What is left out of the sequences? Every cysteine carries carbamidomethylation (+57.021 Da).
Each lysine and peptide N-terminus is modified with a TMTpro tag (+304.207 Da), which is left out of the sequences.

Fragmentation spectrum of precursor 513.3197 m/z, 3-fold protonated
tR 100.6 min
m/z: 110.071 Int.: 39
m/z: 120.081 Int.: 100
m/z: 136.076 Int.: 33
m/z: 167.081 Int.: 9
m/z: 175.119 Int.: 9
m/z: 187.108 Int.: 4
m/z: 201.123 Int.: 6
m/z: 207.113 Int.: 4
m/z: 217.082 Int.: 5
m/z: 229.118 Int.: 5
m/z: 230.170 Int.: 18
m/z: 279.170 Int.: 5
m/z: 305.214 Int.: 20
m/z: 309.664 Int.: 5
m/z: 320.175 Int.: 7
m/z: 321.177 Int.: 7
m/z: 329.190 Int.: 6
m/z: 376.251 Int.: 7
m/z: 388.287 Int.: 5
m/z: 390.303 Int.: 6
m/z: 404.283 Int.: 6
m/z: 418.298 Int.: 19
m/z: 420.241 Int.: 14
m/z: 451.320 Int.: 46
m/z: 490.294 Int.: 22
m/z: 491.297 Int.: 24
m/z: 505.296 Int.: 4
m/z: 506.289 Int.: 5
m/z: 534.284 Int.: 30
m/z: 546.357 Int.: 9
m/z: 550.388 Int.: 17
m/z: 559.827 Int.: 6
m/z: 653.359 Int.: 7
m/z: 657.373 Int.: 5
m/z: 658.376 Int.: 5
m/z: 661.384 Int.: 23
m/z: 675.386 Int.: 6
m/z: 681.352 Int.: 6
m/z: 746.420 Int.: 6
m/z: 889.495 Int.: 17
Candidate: LQDLDVVK, probability 99%
Modified residues: only the fixed ones
Monoisotopic mass: 1536.9372 Da
Mass error: +0.0 ppm
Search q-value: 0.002
Measured neutral mass: 1536.937 Da
Order taken from the database: L4-D5
Fragment ions: whole tag at 305.214, a1 at 390.303, b1 at 418.298, y1 at 451.320, b2 at 546.357, y2 at 550.388, b3 at 661.384, b5 at 889.495

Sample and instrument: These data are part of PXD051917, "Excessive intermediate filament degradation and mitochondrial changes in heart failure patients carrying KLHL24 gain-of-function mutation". The sample is from Homo sapiens. The protein sample was treated with trypsin for digestion. Acquired on Orbitrap Exploris 480 with HCD.